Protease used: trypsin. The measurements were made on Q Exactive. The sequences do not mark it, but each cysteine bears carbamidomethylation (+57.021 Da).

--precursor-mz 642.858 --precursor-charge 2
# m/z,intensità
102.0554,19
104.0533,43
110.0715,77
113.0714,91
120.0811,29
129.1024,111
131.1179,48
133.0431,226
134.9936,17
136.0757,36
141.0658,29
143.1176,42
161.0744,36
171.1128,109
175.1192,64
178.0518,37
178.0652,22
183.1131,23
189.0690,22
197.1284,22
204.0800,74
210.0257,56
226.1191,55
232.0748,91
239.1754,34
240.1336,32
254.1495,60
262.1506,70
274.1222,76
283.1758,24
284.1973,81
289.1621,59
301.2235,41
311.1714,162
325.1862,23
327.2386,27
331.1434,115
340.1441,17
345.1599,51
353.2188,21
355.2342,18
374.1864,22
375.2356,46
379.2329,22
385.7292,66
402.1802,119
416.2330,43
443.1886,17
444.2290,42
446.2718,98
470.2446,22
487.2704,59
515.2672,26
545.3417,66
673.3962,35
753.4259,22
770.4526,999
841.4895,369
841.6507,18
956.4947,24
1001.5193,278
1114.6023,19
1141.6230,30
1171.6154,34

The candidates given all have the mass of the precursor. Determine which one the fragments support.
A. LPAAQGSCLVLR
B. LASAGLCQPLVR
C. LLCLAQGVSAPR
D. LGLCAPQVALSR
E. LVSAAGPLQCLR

Chosen: D (LGLCAPQVALSR). Matched fragment ions of the b and y series: 3 for A, 2 for B, 2 for C, 16 for D and 2 for E.

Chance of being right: 0.99
Peak labels: 175.12 y_1, 262.15 y_2, 375.24 y_3, 446.27 y_4, 545.34 y_5, 673.40 y_6, 770.45 y_7, 385.73 y_7++, 841.49 y_8, 1001.52 y_9, 1114.60 y_10, 1171.62 y_11, 171.11 b_2, 284.20 b_3, 444.23 b_4, 515.27 b_5, 753.43 y_7-NH3, 143.12 a_2, 416.23 a_4, 487.27 a_5, 204.08 int(CA-CO), 226.12 int(PQ), 232.07 int(CA), 274.12 int(LC), 325.19 int(PQV), 331.14 int(GLC), 345.16 int(LCA), 402.18 int(GLCA), 133.04 imm(C(cam))